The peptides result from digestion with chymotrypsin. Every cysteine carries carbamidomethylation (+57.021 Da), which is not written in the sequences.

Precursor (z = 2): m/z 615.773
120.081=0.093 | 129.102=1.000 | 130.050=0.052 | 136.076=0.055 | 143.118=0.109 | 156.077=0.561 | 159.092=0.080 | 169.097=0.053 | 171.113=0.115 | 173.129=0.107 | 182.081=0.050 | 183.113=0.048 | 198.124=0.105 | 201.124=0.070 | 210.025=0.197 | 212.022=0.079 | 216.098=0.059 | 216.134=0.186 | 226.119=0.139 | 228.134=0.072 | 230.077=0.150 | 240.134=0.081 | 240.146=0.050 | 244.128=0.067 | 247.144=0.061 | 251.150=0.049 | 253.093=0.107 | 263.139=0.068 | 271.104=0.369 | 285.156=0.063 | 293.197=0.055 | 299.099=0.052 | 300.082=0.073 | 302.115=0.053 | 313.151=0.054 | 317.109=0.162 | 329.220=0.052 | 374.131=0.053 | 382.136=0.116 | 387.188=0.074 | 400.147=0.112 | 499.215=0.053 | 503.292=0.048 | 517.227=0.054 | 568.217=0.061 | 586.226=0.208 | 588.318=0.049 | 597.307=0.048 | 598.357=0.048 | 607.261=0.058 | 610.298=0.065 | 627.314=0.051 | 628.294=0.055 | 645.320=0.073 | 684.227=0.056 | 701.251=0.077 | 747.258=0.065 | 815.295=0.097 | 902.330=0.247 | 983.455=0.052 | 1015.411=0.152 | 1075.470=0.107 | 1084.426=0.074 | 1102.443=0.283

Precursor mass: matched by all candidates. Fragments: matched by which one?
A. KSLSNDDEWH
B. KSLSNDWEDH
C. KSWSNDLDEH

B (KSLSNDWEDH). Per candidate, the matched b and y ions number 11 for A, 13 for B and 6 for C.

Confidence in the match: almost certain
Peak assignments:
mz,ion
156.077,y1+
271.104,y2+
1102.443,y9+
902.330,y7+
586.226,y4+
216.134,b2+
317.109,int SND
1015.411,y8+
230.077,int ND
382.136,y3-H2O+
400.147,y3+
1075.470,b9+
253.093,y2-H2O+
173.129,int SL-CO
198.124,b2-H2O+
815.295,y6+
159.092,W immonium
701.251,y5+
1084.426,y9-H2O+
645.320,b6+
201.124,int SL
568.217,y4-H2O+
607.261,p-NH3++
628.294,b6-NH3+
302.115,int DW
299.099,int SND-H2O
329.220,b3+
627.314,b6-H2O+
183.113,int SL-H2O